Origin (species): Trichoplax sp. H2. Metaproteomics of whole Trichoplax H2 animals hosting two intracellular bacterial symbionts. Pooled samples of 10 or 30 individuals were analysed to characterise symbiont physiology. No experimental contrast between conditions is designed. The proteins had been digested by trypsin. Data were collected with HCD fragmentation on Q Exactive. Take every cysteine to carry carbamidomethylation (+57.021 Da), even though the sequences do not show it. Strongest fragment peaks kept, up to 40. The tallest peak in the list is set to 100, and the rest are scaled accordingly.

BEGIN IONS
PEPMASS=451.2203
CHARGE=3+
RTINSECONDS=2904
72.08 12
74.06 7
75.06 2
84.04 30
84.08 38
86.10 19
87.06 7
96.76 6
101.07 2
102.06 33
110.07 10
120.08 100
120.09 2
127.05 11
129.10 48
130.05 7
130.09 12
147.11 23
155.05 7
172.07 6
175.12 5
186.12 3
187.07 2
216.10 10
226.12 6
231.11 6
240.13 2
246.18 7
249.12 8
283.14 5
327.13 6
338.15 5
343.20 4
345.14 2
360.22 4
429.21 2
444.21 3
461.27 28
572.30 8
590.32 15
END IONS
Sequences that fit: {"GNKEGEFETNVK": "99%"}
Mods: none
Elemental formula: C57H90N16O22
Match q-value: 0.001
Precursor neutral mass: 1350.639 Da
Annotation: imm F (120.08) | y1-H2O (129.10) | imm K-NH3 (84.08) | imm E (102.06) | imm E-H2O (84.04) | y4 (461.27) | y1 (147.11) | y5 (590.32) | y1-NH3 (130.09) | imm V (72.08) | int TN (216.10) | y5-H2O (572.30) | y1 2+ (74.06) | imm N (87.06) | b2-NH3 (155.05) | y2 (246.18) | b2 (172.07) | int ETN-H2O (327.13) | b3-NH3 (283.14) | y3-NH3 (343.20) | y3 (360.22) | int KEGE (444.21) | b4 (429.21) | int EG (187.07) | int ETN (345.14)